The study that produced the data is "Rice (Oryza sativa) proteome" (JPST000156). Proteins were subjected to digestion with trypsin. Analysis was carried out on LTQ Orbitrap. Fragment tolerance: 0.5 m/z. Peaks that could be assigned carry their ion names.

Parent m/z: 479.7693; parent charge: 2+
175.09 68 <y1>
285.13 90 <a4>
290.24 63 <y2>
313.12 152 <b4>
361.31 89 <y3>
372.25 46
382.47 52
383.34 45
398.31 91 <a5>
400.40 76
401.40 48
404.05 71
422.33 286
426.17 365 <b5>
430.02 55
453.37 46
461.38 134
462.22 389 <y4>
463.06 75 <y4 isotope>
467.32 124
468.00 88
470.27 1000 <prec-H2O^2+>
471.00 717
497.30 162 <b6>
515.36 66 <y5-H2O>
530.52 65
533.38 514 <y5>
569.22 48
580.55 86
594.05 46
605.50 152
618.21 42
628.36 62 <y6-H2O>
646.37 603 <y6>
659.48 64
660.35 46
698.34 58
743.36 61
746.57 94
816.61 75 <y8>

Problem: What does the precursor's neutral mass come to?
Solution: Evaluating 2 × (m/z − 1.00728) gives 957.524 Da.

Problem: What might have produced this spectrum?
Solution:
1. AAGLLATADR | 0.99